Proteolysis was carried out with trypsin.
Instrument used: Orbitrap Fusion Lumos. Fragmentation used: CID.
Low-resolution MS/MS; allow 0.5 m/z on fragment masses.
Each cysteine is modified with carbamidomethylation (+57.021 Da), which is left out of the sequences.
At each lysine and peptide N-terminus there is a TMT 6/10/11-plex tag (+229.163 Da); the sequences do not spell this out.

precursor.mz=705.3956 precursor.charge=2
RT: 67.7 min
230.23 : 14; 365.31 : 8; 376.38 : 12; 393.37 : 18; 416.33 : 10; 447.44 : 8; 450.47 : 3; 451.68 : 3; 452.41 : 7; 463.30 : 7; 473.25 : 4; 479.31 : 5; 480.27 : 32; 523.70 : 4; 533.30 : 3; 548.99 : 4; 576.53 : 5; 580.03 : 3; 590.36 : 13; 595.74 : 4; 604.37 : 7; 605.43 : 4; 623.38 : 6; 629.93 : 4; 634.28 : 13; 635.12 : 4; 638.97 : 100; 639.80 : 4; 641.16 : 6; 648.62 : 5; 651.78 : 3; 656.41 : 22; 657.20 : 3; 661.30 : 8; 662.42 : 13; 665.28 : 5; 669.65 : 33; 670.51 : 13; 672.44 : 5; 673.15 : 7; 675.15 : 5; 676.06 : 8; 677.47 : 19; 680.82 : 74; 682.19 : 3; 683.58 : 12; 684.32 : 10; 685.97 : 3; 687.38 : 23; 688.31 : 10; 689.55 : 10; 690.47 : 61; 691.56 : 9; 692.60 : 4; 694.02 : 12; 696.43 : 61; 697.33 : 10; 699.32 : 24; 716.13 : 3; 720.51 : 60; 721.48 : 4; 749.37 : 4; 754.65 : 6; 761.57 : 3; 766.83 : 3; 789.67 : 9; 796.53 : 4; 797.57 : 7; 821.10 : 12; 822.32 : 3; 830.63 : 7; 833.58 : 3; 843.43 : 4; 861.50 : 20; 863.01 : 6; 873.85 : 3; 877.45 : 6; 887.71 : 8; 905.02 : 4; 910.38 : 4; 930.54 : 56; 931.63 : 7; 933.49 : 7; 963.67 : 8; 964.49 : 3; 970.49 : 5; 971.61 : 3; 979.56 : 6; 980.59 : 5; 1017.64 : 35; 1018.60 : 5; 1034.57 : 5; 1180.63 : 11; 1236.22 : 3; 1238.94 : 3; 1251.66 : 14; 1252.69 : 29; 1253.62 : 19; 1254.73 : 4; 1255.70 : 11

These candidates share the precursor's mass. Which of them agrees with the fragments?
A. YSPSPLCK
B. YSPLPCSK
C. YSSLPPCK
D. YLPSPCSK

B
For the b and y ions, the match counts are 8 for A, 11 for B, 9 for C and 9 for D.

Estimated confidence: 99%
Marked peaks: b4 = 690.47, precursor-18^2 = 696.43, y4 = 720.51, y6 = 930.54, y7 = 1017.64, b2 = 480.27, b1 = 393.37, y1 = 376.38, b4 iso1 = 691.56, a1 = 365.31, a2 = 452.41, y6 iso1 = 931.63, y3 = 623.38, b4-18 = 672.44, y7 iso1 = 1018.60, b7 = 1034.57, y4 iso1 = 721.48, y5 = 833.58